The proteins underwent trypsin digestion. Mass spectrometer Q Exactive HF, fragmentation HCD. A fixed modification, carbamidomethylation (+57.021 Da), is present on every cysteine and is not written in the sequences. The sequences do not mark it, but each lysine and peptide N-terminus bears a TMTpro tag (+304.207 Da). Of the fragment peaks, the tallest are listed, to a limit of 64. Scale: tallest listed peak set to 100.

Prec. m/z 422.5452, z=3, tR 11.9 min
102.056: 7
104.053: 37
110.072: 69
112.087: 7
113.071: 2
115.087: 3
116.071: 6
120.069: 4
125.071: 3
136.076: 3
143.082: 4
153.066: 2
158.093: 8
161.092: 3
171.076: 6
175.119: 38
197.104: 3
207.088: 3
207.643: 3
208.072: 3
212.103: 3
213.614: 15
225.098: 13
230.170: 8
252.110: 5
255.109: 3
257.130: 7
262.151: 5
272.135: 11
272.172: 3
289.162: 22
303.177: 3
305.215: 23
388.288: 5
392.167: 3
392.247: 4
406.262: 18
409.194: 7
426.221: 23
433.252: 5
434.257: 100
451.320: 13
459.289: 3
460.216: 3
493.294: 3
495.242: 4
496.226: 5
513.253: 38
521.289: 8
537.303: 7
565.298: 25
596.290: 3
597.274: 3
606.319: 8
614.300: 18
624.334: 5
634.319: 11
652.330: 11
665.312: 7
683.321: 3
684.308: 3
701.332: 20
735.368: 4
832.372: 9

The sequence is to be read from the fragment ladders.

Precursor at m/z 422.5452 and 3+, hence neutral mass 1264.614 Da.

The y series goes from the C-terminus, and its starting value is water plus a proton (19.018):
y1 175.119: +156.101 = R
y2 289.162: +114.043 = N
y3 426.221: +137.059 = H
y4 513.253: +87.032 = S
y5 614.300: +101.047 = T
y6 701.332: +87.032 = S
y7 832.372: +131.040 = M
From the last y ion up to MH+: 433.25 = E with the terminal +304.21

With a proton (1.007) as the starting point, the b ladder from the N-terminus reads:
b1 434.257: +433.250 = E with the terminal +304.21
b2 565.298: +131.041 = M
b3 652.330: +87.032 = S

EMSTSHNR is the matched peptide, and its calculated mass is 1264.615 Da.

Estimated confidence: 99%
Annotation: 434.257 [b1]; 110.072 [imm(H)]; 513.253 [y4]; 175.119 [y1]; 104.053 [imm(M)]; 565.298 [b2]; 305.215 [cleaved tag]; 426.221 [y3]; 289.162 [y2]; 701.332 [y6]; 614.300 [y5]; 406.262 [a1]; 213.614 [y3^2+]; 225.098 [internal SH]; 652.330 [b3]; 272.135 [y2-NH3]; 634.319 [b3-H2O]; 832.372 [y7]; 158.093 [y1-NH3]; 102.056 [imm(E)]; 257.130 [y4^2+]; 112.087 [imm(R-NH3)]; 409.194 [y3-NH3]; 537.303 [a2]; 252.110 [internal HN]; 496.226 [y4-NH3]; 624.334 [a3]; 735.368 [b4-H2O]; 495.242 [y4-H2O]; 684.308 [y6-NH3]; 683.321 [y6-H2O]; 207.088 [internal SH-H2O]; 596.290 [y5-H2O]; 597.274 [y5-NH3]; 197.104 [internal SH-CO]